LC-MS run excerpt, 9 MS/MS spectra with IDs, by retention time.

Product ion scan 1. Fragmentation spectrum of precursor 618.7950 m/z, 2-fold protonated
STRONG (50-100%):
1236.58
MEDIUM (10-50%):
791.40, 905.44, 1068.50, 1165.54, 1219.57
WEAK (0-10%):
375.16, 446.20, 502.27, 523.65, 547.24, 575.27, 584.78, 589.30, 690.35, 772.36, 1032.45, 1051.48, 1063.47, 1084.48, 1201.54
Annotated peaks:
502.27,y4
589.30,y5 +S
690.35,y6 +T
791.40,y7 +T
905.44,y8 +N
1068.50,y9 +Y
1165.54,y10 +P
446.20,b4
547.24,b5 +T
1051.48,y9-NH3
1236.58,prec
375.16,internal PYN
What it could be:
1. APYNTTSNNVR	near certain, 99%

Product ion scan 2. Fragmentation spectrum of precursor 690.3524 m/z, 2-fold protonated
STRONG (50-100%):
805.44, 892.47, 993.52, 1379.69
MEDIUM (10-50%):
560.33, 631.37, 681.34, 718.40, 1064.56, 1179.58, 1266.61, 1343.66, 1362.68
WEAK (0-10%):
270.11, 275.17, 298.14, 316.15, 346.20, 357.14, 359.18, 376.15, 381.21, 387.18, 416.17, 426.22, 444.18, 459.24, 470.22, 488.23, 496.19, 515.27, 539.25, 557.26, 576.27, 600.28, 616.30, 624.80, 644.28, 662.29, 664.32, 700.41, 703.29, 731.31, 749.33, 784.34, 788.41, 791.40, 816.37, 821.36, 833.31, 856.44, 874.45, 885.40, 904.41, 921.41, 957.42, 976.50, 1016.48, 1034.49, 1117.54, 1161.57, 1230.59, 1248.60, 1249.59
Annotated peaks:
275.17,y2 +QK
346.20,y3 +A
560.33,y5 +TL
631.37,y6 +A
718.40,y7 +S
805.44,y8 +S
892.47,y9 +S
993.52,y10 +T
1064.56,y11 +A
1179.58,y12 +D
1266.61,y13 +S
316.15,b3 +ISD
387.18,b4 +A
488.23,b5 +T
662.29,b7 +SS
749.33,b8 +S
921.41,b10 +AT
1034.49,b11 +L
788.41,y8-NH3
874.45,y9-H2O
1161.57,y12-H2O
1248.60,y13-H2O
1249.59,y13-NH3
624.80,y13-H2O(2+)
298.14,b3-H2O
470.22,b5-H2O
557.26,b6-H2O
644.28,b7-H2O
731.31,b8-H2O
1016.48,b11-H2O
681.34,prec-H2O(2+)
1379.69,prec
What it could be:
1. ISDATSSSATLAQK	near certain, 99%

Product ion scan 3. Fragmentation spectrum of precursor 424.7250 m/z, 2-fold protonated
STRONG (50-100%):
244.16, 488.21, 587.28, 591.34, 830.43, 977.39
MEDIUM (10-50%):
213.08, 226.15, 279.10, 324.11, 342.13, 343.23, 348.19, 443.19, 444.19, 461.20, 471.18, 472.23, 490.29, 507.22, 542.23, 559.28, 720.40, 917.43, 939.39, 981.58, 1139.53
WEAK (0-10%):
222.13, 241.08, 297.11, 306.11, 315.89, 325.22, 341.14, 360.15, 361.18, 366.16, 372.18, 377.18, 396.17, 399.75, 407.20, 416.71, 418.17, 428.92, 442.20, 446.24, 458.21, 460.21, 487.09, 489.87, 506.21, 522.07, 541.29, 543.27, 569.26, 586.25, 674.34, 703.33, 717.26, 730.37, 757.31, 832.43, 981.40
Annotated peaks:
244.16,y2 +PK
343.23,y3 +V
490.29,y4 +F
591.34,y5 +T
506.21,b4
226.15,y2-H2O
325.22,y3-H2O
241.08,b2-NH3
341.14,b3-H2O
342.13,b3-NH3
488.21,b4-H2O
587.28,b5-H2O
What it could be:
1. QETFVPK	very likely, 90%

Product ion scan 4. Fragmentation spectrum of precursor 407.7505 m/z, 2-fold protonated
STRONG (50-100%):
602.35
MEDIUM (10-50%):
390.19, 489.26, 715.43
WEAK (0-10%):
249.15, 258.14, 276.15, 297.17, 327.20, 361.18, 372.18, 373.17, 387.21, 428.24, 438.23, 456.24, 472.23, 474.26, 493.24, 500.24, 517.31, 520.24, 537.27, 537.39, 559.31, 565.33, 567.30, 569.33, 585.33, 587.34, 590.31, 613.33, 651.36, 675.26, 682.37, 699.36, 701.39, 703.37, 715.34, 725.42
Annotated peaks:
276.15,y2 +EK
390.19,y3 +N
489.26,y4 +V
602.35,y5 +L
715.43,y6 +I
258.14,y2-H2O
372.18,y3-H2O
373.17,y3-NH3
472.23,y4-NH3
651.36,b6-NH3
327.20,internal LVN
456.24,internal LVNE
What it could be:
1. VILVNEK	near certain, 99%

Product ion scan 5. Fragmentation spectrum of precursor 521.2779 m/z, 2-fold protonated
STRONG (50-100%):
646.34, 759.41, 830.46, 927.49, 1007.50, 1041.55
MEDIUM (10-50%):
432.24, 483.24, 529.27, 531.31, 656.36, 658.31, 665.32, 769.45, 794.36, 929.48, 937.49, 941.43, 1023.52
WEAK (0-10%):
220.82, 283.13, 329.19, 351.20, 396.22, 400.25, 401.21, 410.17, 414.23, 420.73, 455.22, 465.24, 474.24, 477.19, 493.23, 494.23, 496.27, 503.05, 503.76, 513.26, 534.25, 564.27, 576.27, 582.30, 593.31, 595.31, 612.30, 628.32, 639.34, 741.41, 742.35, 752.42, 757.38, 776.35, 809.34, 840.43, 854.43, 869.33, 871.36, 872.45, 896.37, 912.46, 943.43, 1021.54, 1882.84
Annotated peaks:
432.24,y4
531.31,y5 +V
646.34,y6 +D
830.46,y8 +AI
396.22,b4
414.23,y4-H2O
628.32,y6-H2O
741.41,y7-H2O
493.23,b5-H2O
494.23,b5-NH3
1041.55,prec
496.27,internal PAIDV
What it could be:
1. NPAIDVPSTK	very likely, 90%
Apparently also in the isolation window: VFETYPER, charge 2, m/z 520.75; its peaks: y3 401.21, y5 665.32, y6 794.36, y7 941.43

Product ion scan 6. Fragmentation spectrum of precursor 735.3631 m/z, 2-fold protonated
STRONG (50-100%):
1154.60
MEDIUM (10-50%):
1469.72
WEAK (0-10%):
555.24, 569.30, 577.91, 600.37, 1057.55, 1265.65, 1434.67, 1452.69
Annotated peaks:
600.37,y5
1057.55,y10
1154.60,y11 +P
569.30,y11-NH3(2+)
1265.65,y12-H2O
1469.72,prec
555.24,internal PPSGTD
What it could be:
1. WEPPSGTDPDKLK	very likely, 90%

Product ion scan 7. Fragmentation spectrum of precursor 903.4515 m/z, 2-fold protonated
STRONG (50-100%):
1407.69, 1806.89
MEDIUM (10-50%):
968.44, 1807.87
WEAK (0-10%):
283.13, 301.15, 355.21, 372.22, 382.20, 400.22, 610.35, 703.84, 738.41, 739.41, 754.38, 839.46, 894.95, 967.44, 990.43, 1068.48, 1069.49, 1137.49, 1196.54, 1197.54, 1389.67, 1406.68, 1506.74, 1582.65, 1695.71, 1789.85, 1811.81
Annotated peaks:
967.44,y9
1068.48,y10 +T
1196.54,y11 +Q
1406.68,y13 +PL
703.84,y13(2+)
301.15,b4
400.22,b5 +V
610.35,b7 +PL
738.41,b8 +Q
839.46,b9 +T
283.13,b4-H2O
382.20,b5-H2O
372.22,a5
What it could be:
1. GGSVVPLQTPGYTTSEGR	very likely, 90%

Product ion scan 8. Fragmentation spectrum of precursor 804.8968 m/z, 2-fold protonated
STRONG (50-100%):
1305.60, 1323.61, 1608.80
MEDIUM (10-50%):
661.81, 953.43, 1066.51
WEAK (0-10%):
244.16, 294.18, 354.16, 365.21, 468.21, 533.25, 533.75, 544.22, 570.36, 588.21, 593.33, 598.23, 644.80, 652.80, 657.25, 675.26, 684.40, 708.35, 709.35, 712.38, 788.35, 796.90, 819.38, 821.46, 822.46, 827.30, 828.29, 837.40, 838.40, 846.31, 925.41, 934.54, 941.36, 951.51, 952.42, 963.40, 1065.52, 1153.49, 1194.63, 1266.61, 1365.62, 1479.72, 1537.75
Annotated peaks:
570.36,y5
684.40,y6 +N
821.46,y7 +H
934.54,y8 +I
1194.63,y10 +EM
1537.75,y13 +DDL
544.22,b5
675.26,b6 +M
788.35,b7 +I
925.41,b8 +H
1153.49,b10 +NN
657.25,b6-H2O
1608.80,prec
What it could be:
1. ADDLEMIHNNIVPK	very likely, 90%

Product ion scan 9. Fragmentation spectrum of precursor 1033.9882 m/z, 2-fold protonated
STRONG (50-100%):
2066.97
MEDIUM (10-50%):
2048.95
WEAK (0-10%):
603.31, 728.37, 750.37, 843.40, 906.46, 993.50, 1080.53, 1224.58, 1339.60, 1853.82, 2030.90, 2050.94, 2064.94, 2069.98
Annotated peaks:
603.31,y6
750.37,y7 +F
906.46,y9 +GV
993.50,y10 +S
1080.53,y11 +S
1224.58,y13 +GS
1339.60,y14 +D
728.37,b6
843.40,b7 +D
2066.97,prec
What it could be:
1. VLNTNWDGSSSGVFTNSPGK	very likely, 90%

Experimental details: Organism(s): Periconia digitata. Proteomic data were generated to support genome annotation of the fungus Periconia digitata, grown in several liquid media. Mycelium proteins were extracted sequentially with different buffers and analysed by LC-MS/MS. The sample: strain: Y3 (CNCM I-4278); material: mycelium. Digestion of the proteins employed trypsin. Instrument | timsTOF Pro.